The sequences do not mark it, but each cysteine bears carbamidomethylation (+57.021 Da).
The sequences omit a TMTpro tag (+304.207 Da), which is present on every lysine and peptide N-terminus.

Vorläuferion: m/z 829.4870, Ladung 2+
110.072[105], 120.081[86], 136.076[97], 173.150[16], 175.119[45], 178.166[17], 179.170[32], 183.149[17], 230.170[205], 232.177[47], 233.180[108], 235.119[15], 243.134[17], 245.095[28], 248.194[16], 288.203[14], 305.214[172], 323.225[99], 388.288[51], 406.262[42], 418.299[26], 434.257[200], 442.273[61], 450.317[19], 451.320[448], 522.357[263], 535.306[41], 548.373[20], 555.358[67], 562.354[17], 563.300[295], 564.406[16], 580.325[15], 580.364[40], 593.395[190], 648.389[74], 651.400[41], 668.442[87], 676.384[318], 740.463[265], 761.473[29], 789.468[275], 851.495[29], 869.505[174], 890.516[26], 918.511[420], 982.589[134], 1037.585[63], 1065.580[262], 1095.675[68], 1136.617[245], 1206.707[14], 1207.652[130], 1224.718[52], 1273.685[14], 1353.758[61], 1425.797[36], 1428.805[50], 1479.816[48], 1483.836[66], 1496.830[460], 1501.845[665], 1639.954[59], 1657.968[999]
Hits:
1) EELLEFAAK - 0.99
Mods: only the fixed ones
Mass error: +0.7 ppm
Cleavages seen: 8 of 8
Protein match: RING-type E3 ubiquitin transferase (TRIM25, A0A9F5INY1)
Protein's organism: Python bivittatus
Observed mass: 1656.959 Da
Stretches of unproven order: none
Fragment annotation: 120.08 = Imm-F, 243.13 = int(EL), 305.21 = intact tag, 406.26 = a1, 434.26 = b1, 451.32 = y1, 522.36 = y2, 535.31 = a2, 563.30 = b2, 593.40 = y3, 648.39 = a3, 676.38 = b3, 740.46 = y4, 761.47 = a4, 789.47 = b4, 851.50 = y5-H2O, 869.51 = y5, 890.52 = a5, 918.51 = b5, 982.59 = y6, 1037.59 = a6, 1065.58 = b6, 1095.68 = y7, 1136.62 = b7, 1206.71 = y8-H2O, 1207.65 = b8, 1224.72 = y8, 1657.97 = parent

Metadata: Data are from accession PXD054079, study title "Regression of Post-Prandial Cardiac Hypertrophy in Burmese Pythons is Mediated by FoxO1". The sample was prepared from Python bivittatus. Sample details: material: heart ventricle tissue; mixed: pooled feeding timepoints (TMT multiplex). Enzyme: trypsin. MS used: Q Exactive HF-X. Peaks come from MaxQuant's processed lists, in which most multiply charged fragments are given as 1+.